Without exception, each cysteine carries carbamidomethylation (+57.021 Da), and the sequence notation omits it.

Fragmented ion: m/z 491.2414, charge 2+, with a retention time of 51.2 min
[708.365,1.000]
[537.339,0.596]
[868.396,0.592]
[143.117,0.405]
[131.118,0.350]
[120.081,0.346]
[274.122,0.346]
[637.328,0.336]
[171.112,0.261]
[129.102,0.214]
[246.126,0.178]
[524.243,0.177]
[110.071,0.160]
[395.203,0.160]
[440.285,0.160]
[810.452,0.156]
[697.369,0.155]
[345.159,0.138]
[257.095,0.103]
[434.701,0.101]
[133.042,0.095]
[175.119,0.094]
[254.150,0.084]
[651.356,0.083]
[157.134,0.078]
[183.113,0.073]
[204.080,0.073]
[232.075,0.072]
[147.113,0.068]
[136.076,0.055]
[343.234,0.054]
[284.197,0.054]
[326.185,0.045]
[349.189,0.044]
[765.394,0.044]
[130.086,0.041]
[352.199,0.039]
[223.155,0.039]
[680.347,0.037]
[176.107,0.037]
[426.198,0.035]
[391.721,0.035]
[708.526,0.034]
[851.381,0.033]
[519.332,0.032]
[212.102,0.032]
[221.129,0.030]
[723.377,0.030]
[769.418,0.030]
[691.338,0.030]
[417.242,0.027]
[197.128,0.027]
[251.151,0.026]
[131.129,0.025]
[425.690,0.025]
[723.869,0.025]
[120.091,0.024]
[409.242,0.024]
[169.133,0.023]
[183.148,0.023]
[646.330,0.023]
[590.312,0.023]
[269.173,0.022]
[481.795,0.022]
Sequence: ICALEGYR (99%)
Molecular formula: C42H68N12O13S; Mass error: -6.8 ppm; Bonds covered: 6 of 7; Precursor neutral mass: 980.468 Da
Peak annotations:
133.042 → imm(C(cam))
136.076 → imm(Y)
175.119 → y1
204.080 → int CA-CO
232.075 → int CA
246.126 → a2
274.122 → b2
345.159 → b3
395.203 → y3
434.701 → y7++
524.243 → y4
637.328 → y5
691.338 → y6-NH3
708.365 → y6
868.396 → y7
Probable co-eluting peptide: AVLCPPPVK (2+, m/z 490.78): y1 147.113, b2 171.112, b3 284.197, y3 343.234, y4 440.285, y5 537.339, y6 697.369, y7 810.452

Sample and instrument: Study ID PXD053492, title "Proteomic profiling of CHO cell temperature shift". The biological material was derived from Cricetulus griseus. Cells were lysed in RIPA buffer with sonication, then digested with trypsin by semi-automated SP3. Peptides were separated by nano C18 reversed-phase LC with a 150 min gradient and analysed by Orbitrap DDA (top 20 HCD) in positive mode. Proteins were digested with trypsin. Acquisition details: instrument Orbitrap Eclipse, fragmentation HCD.